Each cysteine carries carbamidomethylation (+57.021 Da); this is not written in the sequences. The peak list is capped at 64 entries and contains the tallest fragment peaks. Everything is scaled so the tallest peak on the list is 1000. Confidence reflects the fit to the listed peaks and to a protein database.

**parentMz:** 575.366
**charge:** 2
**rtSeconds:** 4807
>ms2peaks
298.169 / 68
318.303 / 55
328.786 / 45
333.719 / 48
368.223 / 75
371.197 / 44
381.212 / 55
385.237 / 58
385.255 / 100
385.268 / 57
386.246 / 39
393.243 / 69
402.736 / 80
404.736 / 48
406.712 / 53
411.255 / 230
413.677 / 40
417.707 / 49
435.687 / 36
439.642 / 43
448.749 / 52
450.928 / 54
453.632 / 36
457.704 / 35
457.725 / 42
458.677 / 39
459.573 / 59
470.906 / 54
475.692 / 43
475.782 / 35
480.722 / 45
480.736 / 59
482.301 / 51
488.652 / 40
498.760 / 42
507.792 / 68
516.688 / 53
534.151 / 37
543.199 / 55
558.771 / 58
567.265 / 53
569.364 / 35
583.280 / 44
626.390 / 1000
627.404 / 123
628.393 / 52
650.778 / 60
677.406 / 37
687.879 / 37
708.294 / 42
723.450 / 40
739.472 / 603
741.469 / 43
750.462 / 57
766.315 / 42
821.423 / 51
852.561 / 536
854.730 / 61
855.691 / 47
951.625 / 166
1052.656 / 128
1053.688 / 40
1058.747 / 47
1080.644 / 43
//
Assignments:
385.255 y3
626.390 y5
739.472 y6
852.561 y7
1052.656 y9
298.169 b3
411.255 b4
368.223 y3-17
393.243 b4-18
Candidate: PSLLLQLPLR - probable, 90%
Elemental formula: C54H96N14O13
Calculated monoisotopic mass: 1148.7281 Da
Intensity explained: 50%
Precursor neutral mass: 1148.717 Da
Order not fixed by the main ion series: S2-L3, Q6-L7, P8-R10

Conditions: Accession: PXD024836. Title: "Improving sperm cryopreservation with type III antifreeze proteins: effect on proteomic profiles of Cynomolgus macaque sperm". Proteins were subjected to digestion with trypsin. What were the spectra measured on? timsTOF Pro.